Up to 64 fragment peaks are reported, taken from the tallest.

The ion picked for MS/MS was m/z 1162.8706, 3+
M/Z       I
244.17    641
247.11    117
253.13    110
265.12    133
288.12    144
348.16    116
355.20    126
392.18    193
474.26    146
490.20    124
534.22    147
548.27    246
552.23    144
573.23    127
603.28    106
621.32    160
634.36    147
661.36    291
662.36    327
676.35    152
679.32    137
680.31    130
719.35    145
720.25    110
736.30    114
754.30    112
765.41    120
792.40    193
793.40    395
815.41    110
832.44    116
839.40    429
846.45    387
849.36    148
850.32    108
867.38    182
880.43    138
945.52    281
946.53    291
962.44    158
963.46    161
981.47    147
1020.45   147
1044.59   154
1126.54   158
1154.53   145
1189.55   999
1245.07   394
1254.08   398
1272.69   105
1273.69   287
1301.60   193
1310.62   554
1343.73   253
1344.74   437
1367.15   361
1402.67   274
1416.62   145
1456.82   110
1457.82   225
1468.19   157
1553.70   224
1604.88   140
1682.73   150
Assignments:
  244.17 y2+
  474.26 y4+
  621.32 y5+
  839.40 y7+
  1154.53 y10+
  1301.60 y11+
  1416.62 y12+
  1553.70 y13+
  1682.73 y14+
  1189.55 y20++
  1254.08 y21++
  1310.62 y22++
  1367.15 y23++
  1402.67 y24++
  1468.19 y25++
  265.12 b2+
  552.23 b5+
  754.30 b7+
  867.38 b8+
  355.20 y3-H2O+
  1245.07 y21-H2O++
  247.11 b2-H2O+
  348.16 b3-H2O+
  534.22 b5-H2O+
  736.30 b7-H2O+
  288.12 int TGE
Putative IDs:
#1 YTTGEMALIEPLENLEEHDFSLDSMFTEPK	confident, 99%
PTMs: none | Molecular formula: C154H232N34O54S2 | Calculated mass: 3485.5895 Da | Share of listed intensity explained: 49% | Bonds covered: 16 of 29 | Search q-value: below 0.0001 | Measured neutral mass: 3485.590 Da
Further peaks fit a co-eluting peptide: SGETEDTFIADLVVGLC(cam)AGQIK, 2+, precursor 1162.08. Ions: y6+ 676.35, y8+ 846.45, y9+ 945.52, y10+ 1044.59, y12+ 1272.69, y13+ 1343.73, y14+ 1456.82

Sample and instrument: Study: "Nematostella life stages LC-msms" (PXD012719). The sample analysed here came from Nematostella vectensis. Digestion was done with trypsin. Which instrument and fragmentation? Q Exactive and HCD.